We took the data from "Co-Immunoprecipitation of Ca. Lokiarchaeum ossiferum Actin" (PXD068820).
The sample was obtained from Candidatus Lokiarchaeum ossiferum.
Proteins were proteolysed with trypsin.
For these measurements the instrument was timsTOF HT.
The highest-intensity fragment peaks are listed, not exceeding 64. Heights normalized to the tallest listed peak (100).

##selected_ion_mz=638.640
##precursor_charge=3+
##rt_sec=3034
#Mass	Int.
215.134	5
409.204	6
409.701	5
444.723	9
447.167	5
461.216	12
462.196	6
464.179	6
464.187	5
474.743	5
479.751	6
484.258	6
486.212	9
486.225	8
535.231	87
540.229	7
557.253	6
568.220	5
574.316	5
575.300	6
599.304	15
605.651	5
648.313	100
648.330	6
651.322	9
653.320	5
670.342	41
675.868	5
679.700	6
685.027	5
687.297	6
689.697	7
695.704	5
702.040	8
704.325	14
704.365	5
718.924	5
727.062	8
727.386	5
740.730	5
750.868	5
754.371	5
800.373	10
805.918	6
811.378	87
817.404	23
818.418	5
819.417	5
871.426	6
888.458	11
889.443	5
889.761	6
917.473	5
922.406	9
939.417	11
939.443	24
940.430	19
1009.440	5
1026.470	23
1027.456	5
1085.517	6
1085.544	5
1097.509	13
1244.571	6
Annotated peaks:
ion	m/z
y3 +C[Carbamidomethyl]ER	464.187
y4 +A	535.231
y5 +L	648.313
y6 +Y	811.378
y7 +Q	939.443
y8 +S	1026.470
y9 +A	1097.509
y10 +F	1244.571
b5	599.304
b6 +A	670.342
b7 +F	817.404
b8 +A	888.458
y3-NH3	447.167
y7-NH3	922.406
y7-H2O 2+	461.216
y8-NH3	1009.440
b6-NH3	653.320
b8-NH3	871.426
b10-H2O	1085.517
internal NEAF	462.196
Sequence: IEINEAFASQYLAC[Carbamidomethyl]ER
Assignment confidence: 99%
Modified residues: carbamidomethylation on C14 | Calculated mass: 1912.8989 Da | Cleavages seen: 9 of 15 | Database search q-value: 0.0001 | Protein: 3-ketoacyl-CoA thiolase (NEF87_001581, A0ABY6HP46) | Species: Candidatus Lokiarchaeum | Neutral mass: 1912.898 Da